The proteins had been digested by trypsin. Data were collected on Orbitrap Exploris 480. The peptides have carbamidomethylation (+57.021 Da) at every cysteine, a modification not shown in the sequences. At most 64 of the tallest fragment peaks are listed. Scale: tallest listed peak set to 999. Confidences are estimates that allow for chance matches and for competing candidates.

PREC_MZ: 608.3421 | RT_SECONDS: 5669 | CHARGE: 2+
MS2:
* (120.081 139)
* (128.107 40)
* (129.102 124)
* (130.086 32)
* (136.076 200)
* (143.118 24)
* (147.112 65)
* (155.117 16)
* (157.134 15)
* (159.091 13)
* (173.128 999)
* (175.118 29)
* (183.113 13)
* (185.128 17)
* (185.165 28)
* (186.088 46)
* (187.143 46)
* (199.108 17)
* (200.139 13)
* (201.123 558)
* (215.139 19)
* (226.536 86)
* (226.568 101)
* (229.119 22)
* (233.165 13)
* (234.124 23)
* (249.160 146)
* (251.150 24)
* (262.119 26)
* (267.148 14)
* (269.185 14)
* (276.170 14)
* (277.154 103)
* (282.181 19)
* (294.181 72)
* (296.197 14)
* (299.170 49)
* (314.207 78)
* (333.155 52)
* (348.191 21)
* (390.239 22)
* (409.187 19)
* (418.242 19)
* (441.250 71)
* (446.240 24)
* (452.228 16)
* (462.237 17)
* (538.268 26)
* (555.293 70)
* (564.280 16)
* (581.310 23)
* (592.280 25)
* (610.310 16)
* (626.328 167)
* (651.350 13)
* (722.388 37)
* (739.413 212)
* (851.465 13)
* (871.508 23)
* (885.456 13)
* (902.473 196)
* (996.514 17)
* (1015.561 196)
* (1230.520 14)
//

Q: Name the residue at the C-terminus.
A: Lysine (K).

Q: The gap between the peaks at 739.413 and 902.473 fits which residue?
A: Between the peaks lies a gap of 163.060, matching tyrosine (Y), for which the residue mass is 163.063.

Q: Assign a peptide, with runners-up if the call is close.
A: TVLYIANFFK [99%]

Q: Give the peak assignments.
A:
| m/z | ion |
|---|---|
| 147.112 | y(1) |
| 294.181 | y(2) |
| 441.250 | y(3) |
| 555.293 | y(4) |
| 626.328 | y(5) |
| 739.413 | y(6) |
| 902.473 | y(7) |
| 1015.561 | y(8) |
| 201.123 | b(2) |
| 314.207 | b(3) |
| 129.102 | y(1)-H2O |
| 130.086 | y(1)-NH3 |
| 276.170 | y(2)-H2O |
| 277.154 | y(2)-NH3 |
| 538.268 | y(4)-NH3 |
| 722.388 | y(6)-NH3 |
| 885.456 | y(7)-NH3 |
| 183.113 | b(2)-H2O |
| 296.197 | b(3)-H2O |
| 173.128 | a(2) |
| 157.134 | internal-IA-CO |
| 185.128 | internal-IA |
| 186.088 | internal-AN |
| 234.124 | internal-NF-CO |
| 262.119 | internal-NF |
| 299.170 | internal-IAN |
| 333.155 | internal-ANF |
| 348.191 | internal-YIA |
| 390.239 | internal-LYI |
| 409.187 | internal-NFF |
| 446.240 | internal-IANF |
| 462.237 | internal-YIAN |
| 120.081 | imm(F) |
| 136.076 | imm(Y) |